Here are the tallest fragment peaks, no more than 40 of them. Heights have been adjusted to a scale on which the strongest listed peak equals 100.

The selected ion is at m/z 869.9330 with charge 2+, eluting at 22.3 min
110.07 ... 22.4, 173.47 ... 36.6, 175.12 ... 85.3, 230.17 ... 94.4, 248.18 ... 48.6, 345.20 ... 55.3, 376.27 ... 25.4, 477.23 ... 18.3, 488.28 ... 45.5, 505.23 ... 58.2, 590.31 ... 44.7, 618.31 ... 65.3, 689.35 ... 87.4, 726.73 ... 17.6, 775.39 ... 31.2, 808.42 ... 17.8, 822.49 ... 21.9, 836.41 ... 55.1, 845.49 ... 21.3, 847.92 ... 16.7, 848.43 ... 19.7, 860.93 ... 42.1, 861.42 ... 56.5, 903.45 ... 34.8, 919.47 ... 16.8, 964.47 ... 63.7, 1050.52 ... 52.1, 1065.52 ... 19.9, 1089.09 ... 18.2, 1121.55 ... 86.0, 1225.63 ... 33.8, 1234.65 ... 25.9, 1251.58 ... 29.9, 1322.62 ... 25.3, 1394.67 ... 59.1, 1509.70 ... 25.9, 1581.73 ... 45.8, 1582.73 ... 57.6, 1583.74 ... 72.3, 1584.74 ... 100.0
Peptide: [TMT6plex]-DC[Carbamidomethyl]IAFQTGEALER - 99%
Modified residues: a TMT 6/10/11-plex tag on the N-terminus and carbamidomethylation on C2
Calculated monoisotopic mass: 1737.8559 Da
Backbone bonds with an ion: 10 of 12
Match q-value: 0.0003
Protein match: Clavaminate synthase-like protein (CTHT_0054980, G0SBW0)
Neutral mass: 1737.851 Da
Order taken from the database: G8-E9, L11-E12
Peak labels:
ion	m/z
y1	175.12
intact tag	230.17
b1	345.20
a2	477.23
y4	488.28
b2	505.23
a3	590.31
b3	618.31
b4	689.35
y7	775.39
a5	808.42
b5	836.41
prec-H2O^2+	860.93
prec-NH3^2+	861.42
y8	903.45
b6	964.47
y9	1050.52
b7	1065.52
y10	1121.55
b9	1251.58
b10	1322.62
y12	1394.67

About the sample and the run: Sampled organism(s): Thermochaetoides thermophila. Sample conditions: strain: CGMCC 3.17990; material: mycelium; medium: CCM medium; time: 3 days growth; temperature: 30, 50 and 55 °C mixed in one TMT set; fraction: 7. Enzyme used for proteolysis: trypsin. Measured on Q Exactive Plus (HCD).